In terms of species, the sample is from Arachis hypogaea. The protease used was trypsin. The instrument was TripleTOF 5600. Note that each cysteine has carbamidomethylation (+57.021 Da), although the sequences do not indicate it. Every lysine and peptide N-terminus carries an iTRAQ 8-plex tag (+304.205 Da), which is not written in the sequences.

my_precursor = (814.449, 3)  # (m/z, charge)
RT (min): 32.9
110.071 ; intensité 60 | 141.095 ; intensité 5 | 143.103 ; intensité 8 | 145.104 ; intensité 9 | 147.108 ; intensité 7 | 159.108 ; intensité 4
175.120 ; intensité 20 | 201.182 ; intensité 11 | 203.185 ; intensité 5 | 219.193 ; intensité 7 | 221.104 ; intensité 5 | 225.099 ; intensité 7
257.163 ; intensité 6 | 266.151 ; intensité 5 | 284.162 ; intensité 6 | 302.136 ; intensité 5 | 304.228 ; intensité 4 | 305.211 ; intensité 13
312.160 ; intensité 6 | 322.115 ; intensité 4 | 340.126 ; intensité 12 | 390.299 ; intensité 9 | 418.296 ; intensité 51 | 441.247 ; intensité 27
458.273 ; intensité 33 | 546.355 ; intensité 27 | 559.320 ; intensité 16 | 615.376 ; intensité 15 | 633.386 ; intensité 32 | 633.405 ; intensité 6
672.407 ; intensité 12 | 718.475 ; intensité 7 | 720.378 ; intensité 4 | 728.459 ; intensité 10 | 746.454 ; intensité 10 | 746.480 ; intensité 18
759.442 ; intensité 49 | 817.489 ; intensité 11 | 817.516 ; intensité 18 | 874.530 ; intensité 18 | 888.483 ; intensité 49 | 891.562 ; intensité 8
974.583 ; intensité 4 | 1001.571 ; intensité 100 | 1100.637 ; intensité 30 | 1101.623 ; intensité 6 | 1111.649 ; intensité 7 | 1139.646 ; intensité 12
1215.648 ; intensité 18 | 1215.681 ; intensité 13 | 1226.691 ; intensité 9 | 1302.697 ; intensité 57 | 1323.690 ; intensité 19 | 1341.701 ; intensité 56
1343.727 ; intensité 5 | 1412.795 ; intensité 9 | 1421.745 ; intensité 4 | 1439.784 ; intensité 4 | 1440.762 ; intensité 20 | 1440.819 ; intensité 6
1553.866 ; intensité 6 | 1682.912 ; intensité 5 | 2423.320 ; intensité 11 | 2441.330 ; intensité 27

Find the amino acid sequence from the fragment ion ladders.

A precursor at m/z 814.449 with charge 3+ means a neutral mass of 2440.325 Da.

y ladder as read from the C-terminus, with water plus a proton (19.018) as the base:
y1 175.120: +156.102 = R
y? 458.273: +283.153 = an unassigned stretch
y? 559.320: +101.047 = T
y? 672.407: +113.087 = L/I
y? 759.442: +87.035 = S
y? 888.483: +129.041 = E
y? 1001.571: +113.088 = L/I
y? 1100.637: +99.066 = V
y? 1215.648: +115.011 = D
y? 1302.697: +87.049 = S
Step from the last y ion to MH+: 1138.64 = an unassigned stretch

Reading the b ions from the N-terminus, with a proton (1.007) as the start:
b1 418.296: +417.289 = L/I with the terminal +304.21
b2 546.355: +128.059 = Q
b3 633.386: +87.031 = S
b4 746.480: +113.094 = L/I
b5 817.516: +71.036 = A
b6 874.530: +57.014 = G
b8 1139.646: +265.116 = a gap that may be H + Q (this step gives no order)
b9 1226.691: +87.045 = S
b10 1341.701: +115.010 = D
b11 1440.762: +99.061 = V

From these steps alone: LQSLAG[gap 265.116]SDVLESLT[gap 283.153]R. Mass does not tell L from I, so L stands for either.

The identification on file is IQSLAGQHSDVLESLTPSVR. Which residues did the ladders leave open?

- QH: calculated 265.117, observed 265.116
- PSV: calculated 283.153, observed 283.153
Peptide mass: 2440.323 Da (calculated).

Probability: 99%
Annotated peaks:
mz,ion
175.120,y1
458.273,y4
559.320,y5
672.407,y6
759.442,y7
888.483,y8
1001.571,y9
1100.637,y10
1215.648,y11
1302.697,y12
720.378,y13^2
418.296,b1
546.355,b2
633.386,b3
746.480,b4
817.516,b5
874.530,b6
1139.646,b8
1226.691,b9
1341.701,b10
1440.762,b11
1553.866,b12
1682.912,b13
257.163,y2-NH3
441.247,y4-NH3
1421.745,y13-H2O
615.376,b3-H2O
728.459,b4-H2O
1323.690,b10-H2O
390.299,a1
718.475,a4
1111.649,a8
2441.330,p
225.099,internal HS
266.151,internal PSV-H2O
284.162,internal PSV
302.136,internal SDV
322.115,internal HSD-H2O
340.126,internal HSD
110.071,imm H